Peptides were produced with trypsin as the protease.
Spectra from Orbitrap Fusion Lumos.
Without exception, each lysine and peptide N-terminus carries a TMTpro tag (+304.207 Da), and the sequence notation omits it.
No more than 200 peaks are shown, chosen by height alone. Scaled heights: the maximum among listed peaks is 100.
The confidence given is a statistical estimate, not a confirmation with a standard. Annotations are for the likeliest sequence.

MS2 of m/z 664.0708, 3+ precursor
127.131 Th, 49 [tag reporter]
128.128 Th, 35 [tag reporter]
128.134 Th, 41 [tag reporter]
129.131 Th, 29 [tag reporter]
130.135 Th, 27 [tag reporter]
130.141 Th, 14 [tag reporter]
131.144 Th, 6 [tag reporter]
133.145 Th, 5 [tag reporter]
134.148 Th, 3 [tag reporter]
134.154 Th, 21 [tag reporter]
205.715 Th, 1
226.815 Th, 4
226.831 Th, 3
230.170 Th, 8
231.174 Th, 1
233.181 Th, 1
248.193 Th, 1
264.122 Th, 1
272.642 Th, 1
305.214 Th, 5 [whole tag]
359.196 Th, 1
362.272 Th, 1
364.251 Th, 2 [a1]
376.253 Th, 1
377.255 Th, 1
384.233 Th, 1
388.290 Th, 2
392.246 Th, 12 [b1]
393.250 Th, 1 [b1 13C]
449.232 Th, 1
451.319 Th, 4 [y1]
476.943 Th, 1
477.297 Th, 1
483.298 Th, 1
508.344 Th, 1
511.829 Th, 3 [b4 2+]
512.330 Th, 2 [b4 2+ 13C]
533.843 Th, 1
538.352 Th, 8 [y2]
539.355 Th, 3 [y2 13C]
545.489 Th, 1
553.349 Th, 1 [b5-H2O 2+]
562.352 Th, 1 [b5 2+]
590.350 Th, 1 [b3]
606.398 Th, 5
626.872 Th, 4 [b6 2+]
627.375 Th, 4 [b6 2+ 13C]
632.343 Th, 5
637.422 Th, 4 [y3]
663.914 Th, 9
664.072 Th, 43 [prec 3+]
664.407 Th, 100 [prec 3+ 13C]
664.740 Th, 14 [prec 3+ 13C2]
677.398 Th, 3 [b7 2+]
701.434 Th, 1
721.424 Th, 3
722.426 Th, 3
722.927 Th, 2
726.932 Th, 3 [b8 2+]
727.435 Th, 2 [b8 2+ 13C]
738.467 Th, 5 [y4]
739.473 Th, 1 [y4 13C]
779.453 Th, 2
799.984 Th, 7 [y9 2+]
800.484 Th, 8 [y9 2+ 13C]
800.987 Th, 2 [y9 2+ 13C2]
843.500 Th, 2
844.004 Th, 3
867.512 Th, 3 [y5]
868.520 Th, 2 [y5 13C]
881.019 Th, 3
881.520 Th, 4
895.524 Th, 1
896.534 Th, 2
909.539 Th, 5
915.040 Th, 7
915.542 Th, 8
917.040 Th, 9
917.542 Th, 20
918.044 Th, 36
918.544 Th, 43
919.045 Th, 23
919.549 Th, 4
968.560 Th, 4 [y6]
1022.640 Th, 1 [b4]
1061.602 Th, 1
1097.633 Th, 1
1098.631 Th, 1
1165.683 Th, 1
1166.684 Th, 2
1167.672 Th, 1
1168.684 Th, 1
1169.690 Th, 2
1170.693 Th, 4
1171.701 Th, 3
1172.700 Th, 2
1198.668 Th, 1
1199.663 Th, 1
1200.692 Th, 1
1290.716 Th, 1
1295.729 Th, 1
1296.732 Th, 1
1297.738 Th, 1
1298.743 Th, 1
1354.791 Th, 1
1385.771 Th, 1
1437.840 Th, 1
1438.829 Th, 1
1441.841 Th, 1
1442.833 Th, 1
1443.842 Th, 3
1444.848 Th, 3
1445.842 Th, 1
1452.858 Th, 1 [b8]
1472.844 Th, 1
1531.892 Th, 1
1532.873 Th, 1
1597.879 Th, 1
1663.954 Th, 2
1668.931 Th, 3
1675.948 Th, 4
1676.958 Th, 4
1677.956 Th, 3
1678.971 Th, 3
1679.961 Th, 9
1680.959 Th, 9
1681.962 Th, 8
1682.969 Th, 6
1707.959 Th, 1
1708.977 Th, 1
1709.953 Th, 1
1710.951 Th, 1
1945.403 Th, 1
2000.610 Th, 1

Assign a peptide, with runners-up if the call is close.
1) SPTKTETVSK [0.99]

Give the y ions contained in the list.
y1, y2, y3, y4, y5, y6 and y9.

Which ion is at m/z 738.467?
The peak at m/z 738.467 is the ion y4, which here means the last 4 residues (TVSK), charge 1+.

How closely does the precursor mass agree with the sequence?
The m/z calculates to 664.0715, so the error is -1.1 ppm.

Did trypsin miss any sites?
Uncut after K4; total 1.